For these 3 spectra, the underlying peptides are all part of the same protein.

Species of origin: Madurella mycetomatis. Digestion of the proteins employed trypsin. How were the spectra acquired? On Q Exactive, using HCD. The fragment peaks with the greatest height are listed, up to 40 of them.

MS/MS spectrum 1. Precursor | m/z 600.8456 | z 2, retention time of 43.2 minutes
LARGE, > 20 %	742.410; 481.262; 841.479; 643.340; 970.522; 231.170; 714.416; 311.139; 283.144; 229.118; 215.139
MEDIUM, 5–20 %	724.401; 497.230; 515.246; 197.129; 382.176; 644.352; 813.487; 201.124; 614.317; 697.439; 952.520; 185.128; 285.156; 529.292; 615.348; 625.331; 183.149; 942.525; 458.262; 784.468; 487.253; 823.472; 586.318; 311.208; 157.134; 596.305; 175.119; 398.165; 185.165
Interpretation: KVTEAGGVVELV
Conf.: confident
Not ruled out: none close
Explained peaks: 201.124 (int. VT) | 229.118 (int. VE) | 231.170 (y2+) | 285.156 (int. AGGV) | 311.208 (b3-H2O+) | 458.262 (b4+) | 529.292 (b5+) | 586.318 (b6+) | 615.348 (a7+) | 625.331 (b7-H2O+) | 643.340 (b7+) | 714.416 (a8+) | 724.401 (b8-H2O+) | 742.410 (b8+) | 813.487 (a9+) | 823.472 (b9-H2O+) | 841.479 (b9+) | 942.525 (a10+) | 970.522 (b10+)

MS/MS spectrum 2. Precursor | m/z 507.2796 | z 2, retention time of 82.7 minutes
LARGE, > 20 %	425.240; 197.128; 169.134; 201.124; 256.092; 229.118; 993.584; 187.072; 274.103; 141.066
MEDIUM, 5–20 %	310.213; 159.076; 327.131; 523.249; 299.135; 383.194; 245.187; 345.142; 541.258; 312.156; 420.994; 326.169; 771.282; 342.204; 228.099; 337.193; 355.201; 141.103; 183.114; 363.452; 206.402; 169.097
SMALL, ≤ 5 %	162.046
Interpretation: ADSAPVIDLL
Conf.: confident
Not ruled out: none close
Explained peaks: 159.076 (a2+) | 187.072 (b2+) | 245.187 (y2+) | 256.092 (b3-H2O+) | 274.103 (b3+) | 310.213 (int. PVI) | 327.131 (b4-H2O+) | 342.204 (y3-H2O+) | 345.142 (b4+) | 355.201 (int. SAPV) | 425.240 (int. PVID) | 523.249 (b6-H2O+) | 541.258 (b6+)

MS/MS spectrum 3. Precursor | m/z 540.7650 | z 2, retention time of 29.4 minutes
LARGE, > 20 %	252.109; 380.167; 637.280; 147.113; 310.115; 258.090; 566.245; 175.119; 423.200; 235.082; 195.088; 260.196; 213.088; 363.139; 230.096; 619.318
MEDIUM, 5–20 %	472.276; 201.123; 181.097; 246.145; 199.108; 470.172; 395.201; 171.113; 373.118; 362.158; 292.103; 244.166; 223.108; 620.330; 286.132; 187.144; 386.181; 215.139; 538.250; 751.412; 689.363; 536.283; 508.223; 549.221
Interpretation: NHQWAPTIN
Conf.: confident
Not ruled out: none close
Explained peaks: 235.082 (b2-NH3+) | 246.145 (y2+) | 252.109 (b2+) | 362.158 (b3-H2O+) | 363.139 (b3-NH3+) | 380.167 (b3+) | 386.181 (int. QWA) | 538.250 (a4+) | 549.221 (b4-NH3+) | 566.245 (b4+) | 637.280 (b5+)

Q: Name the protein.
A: Large ribosomal subunit protein uL15 (MMYC01_209141, A0A175VR53).

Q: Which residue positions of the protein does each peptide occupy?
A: NHQWAPTIN (66-74), ADSAPVIDLL (96-105), KVTEAGGVVELV (137-148).

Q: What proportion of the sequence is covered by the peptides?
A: Sequence coverage is 21% (31 of 149 residues).